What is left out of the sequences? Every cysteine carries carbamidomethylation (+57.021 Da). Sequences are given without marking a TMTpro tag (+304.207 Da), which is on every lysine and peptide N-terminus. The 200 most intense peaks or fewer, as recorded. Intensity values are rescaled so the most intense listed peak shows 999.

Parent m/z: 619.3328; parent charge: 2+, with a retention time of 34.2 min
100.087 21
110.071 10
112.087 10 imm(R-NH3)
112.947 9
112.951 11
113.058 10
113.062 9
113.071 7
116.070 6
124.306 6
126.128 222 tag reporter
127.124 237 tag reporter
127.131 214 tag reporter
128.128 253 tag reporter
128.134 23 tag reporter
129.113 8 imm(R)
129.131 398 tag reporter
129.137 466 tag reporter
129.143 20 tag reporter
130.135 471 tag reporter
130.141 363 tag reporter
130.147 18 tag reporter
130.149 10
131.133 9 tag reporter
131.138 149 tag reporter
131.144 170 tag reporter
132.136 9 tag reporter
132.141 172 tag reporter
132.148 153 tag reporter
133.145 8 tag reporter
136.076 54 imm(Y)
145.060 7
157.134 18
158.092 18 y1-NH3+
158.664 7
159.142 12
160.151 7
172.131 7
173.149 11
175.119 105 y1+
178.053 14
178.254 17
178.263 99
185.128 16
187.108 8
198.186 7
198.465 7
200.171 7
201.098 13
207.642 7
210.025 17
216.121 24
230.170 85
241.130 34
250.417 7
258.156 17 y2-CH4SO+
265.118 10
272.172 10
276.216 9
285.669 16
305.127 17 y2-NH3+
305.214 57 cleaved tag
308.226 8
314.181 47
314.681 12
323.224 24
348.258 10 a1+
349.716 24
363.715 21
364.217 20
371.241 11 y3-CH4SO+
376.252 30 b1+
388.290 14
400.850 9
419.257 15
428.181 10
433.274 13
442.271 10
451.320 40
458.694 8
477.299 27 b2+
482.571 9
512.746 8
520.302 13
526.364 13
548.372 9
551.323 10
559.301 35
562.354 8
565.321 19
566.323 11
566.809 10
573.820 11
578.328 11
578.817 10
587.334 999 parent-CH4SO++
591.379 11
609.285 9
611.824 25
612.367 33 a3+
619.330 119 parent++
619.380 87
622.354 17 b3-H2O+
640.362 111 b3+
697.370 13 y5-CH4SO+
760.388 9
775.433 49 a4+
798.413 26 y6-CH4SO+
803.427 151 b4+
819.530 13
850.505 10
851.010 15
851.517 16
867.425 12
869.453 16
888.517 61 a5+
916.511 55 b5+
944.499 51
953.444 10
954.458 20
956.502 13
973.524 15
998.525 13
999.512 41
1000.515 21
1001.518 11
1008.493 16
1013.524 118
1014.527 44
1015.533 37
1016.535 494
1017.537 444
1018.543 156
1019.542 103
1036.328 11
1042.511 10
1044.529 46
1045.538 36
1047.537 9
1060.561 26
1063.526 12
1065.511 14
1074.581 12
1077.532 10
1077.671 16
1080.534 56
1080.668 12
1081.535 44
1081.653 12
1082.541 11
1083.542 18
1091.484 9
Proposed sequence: ATYYIM(+15.99)R [very high]
Modified residues: oxidation on M6 | Precursor error: +1.1 ppm | Explained intensity: 62% | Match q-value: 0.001 | Source protein: Phosphoglucomutase-like protein 5 (Pgm5, Q8BZF8) | Residues: 442-448 | Organism: Mus musculus | Order not fixed by the main ion series: none

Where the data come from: The sample was sourced from Mus musculus. Cleaved with trypsin. Acquisition: HCD on Orbitrap Fusion Lumos.